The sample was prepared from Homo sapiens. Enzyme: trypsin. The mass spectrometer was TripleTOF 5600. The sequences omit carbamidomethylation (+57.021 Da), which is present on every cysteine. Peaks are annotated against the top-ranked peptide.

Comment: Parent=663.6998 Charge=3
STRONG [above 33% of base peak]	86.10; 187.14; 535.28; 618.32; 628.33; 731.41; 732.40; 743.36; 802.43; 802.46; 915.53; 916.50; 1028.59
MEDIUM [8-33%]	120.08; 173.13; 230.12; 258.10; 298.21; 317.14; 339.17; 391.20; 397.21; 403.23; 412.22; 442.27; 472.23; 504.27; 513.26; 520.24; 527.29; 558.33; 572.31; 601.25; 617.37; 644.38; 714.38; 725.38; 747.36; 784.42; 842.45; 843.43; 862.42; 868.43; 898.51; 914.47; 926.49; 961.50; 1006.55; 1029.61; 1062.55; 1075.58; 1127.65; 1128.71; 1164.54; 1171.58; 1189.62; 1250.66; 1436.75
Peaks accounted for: y3 (403.23), y4 (504.27), y5 (618.32), y6 (731.41), y7 (802.46), y8 (915.53), b4 (472.23), b8 (862.42), b9 (961.50), y6-NH3 (714.38), y7-H2O (784.42), y8-NH3 (898.51), VAGY internal (391.20), imm L/I (86.10)
Putative peptide: TIQEVAGYVLIALNTVER - secure, 99%
Molecular formula: C89H149N23O28
Calculated mass: 1988.0942 Da
Explained intensity: 35%
Protein: Epidermal growth factor receptor (EGFR, P00533)
Species: Homo sapiens
Observed mass: 1988.078 Da
Residues whose order the peaks leave open: T1-E4, V5-Y8, V16-R18